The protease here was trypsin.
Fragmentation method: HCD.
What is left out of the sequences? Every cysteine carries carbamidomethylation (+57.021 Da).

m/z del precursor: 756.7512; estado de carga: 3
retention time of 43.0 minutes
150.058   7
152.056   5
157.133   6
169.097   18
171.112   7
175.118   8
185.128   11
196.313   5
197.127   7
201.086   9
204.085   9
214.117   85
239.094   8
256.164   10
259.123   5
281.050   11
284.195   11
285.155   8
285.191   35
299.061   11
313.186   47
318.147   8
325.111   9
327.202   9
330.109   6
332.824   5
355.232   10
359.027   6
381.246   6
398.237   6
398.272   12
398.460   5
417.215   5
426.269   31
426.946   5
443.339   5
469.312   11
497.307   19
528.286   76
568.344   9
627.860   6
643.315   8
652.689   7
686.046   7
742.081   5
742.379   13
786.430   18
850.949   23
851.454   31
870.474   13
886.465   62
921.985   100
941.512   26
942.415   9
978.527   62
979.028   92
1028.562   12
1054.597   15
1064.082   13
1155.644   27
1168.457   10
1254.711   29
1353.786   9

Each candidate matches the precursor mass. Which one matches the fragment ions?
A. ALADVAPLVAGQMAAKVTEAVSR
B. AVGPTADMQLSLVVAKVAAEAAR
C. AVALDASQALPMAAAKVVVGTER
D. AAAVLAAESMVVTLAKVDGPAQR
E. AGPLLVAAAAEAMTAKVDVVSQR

Selected: D, AAAVLAAESMVVTLAKVDGPAQR. Matching the b and y ions to the spectrum gives 3 for A, 2 for B, 3 for C, 21 for D and 1 for E.

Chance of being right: 99%
Peaks accounted for:
y1 175.118
y5 528.286
y6 643.315
y7 742.379
y8 870.474
y9 941.512
y10 1054.597
y11 1155.644
y12 1254.711
y12++ 627.860
y13 1353.786
y15++ 786.430
y16++ 850.949
y17++ 886.465
y18++ 921.985
y19++ 978.527
b3 214.117
b4 313.186
b5 426.269
b6 497.307
b7 568.344
a4 285.191
a5 398.272
a6 469.312
internal LA-CO 157.133
internal PA 169.097
internal AV 171.112
internal LA 185.128
internal AE 201.086
internal LAA 256.164
internal AVL 284.195
internal SMV 318.147
internal AAVL 355.232
internal SMVV 417.215
y16++ isotope 851.454
y19++ isotope 979.028